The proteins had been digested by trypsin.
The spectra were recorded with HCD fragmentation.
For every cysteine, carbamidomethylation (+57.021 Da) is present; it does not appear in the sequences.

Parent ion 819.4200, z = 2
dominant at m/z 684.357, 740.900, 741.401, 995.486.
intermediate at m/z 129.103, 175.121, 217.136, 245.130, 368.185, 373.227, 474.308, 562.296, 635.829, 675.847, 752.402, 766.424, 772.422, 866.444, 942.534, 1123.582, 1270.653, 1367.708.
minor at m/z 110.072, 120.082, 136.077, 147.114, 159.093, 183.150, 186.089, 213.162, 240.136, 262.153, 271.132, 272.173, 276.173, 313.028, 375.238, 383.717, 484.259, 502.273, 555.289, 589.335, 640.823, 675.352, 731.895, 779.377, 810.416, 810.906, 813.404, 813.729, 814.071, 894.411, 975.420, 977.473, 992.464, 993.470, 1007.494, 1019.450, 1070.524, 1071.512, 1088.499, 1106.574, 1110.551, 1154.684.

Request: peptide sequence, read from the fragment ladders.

The precursor at m/z 819.4200 with charge 2+ has a neutral mass of 1636.825 Da.

The y-ion series, read from the C-terminus, with a start of 19.018 (water plus a proton):
y1 175.121: +156.103 = R
y2 262.153: +87.032 = S
y3 375.238: +113.085 = L/I
y4 474.308: +99.070 = V
y5 589.335: +115.027 = D
y6 752.402: +163.067 = Y
y7 866.444: +114.042 = N
y8 995.486: +129.042 = E
y9 1123.582: +128.096 = K
y10 1270.653: +147.071 = F
y11 1367.708: +97.055 = P
From the end of the y ladder to the whole peptide (MH+): 270.12 = a gap that could be N + R

b series read N-terminus first; origin at a proton (1.007):
b2 271.132: +270.125 = a gap that could be N + R
b3 368.185: +97.053 = P

What the steps support is [270.125 Da]PFKENYDVLSR; they leave the rest open. Read L as L or I.

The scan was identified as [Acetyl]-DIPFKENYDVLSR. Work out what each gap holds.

[Acetyl]-DI weighs 270.122, for the gap of 270.125.
Its calculated mass is 1636.810 Da, and the precursor gives 1636.825.

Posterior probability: 99%
Assigned peaks:
175.121	y1
262.153	y2
375.238	y3
474.308	y4
589.335	y5
752.402	y6
866.444	y7
995.486	y8
1123.582	y9
562.296	y9^2+
1270.653	y10
635.829	y10^2+
1367.708	y11
684.357	y11^2+
740.900	y12^2+
271.132	b2
368.185	b3
245.130	y2-NH3
977.473	y8-H2O
675.352	y11-H2O^2+
675.847	y11-NH3^2+
731.895	y12-H2O^2+
810.416	parent-H2O^2+
810.906	parent-NH3^2+
213.162	int(VL)
276.173	int(FK)
373.227	int(PFK)
502.273	int(PFKE)
779.377	int(PFKENY)
120.082	immonium F
136.077	immonium Y
741.401	y12^2+ 13C